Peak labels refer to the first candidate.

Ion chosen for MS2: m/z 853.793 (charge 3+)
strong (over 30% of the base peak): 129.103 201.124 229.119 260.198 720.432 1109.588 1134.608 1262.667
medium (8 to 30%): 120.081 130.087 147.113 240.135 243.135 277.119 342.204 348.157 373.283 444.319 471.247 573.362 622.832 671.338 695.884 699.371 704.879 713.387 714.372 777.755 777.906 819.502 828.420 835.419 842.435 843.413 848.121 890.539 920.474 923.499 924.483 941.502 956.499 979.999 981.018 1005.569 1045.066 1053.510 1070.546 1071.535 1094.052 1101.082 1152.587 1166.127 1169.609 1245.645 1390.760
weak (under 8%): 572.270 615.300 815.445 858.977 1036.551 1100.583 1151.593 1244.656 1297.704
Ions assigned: 120.08 (F immonium), 129.10 (y1-18), 130.09 (y1-17), 147.11 (y1), 201.12 (a2), 229.12 (b2), 243.14 (int. IE), 260.20 (y2), 277.12 (int. FE), 342.20 (b3), 348.16 (int. FEA), 373.28 (y3), 444.32 (y4), 471.25 (b4), 573.36 (y5), 622.83 (y11-18^2+), 695.88 (y12^2+), 704.88 (b12-17^2+), 713.39 (b12^2+), 714.37 (b6), 720.43 (y6), 777.76 (y20^3+), 777.91 (b13^2+), 819.50 (y7), 835.42 (b14^2+), 843.41 (b7), 848.12 (p-17^3+), 858.98 (y15^2+), 890.54 (y8), 920.47 (b16^2+), 923.50 (y16^2+), 956.50 (b8), 981.02 (y17^2+), 1005.57 (y9), 1036.55 (y18-17^2+), 1045.07 (y18^2+), 1053.51 (b9-17), 1070.55 (b9), 1094.05 (b19^2+), 1100.58 (y19-18^2+), 1101.08 (y19-17^2+), 1109.59 (y19^2+), 1134.61 (y10), 1151.59 (b10-18), 1152.59 (b10-17), 1166.13 (y20^2+), 1169.61 (b10), 1244.66 (y11-18), 1245.65 (y11-17), 1262.67 (y11), 1297.70 (b11), 1390.76 (y12)
Assignment: DIIEKDELNVKQEDAVFEAILK
Assignment confidence: near certain
Also possible: n/a
PTMs: none; Calculated mass: 2558.3479 Da; Intensity explained: 91%; Protein match: Kelch-like protein 10 (KLHL10, Q6JEL2); Species: Homo sapiens; Precursor neutral mass: 2558.357 Da

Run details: In terms of species, the sample is from Homo sapiens. Cleaved with trypsin. Method used for fragmentation: HCD.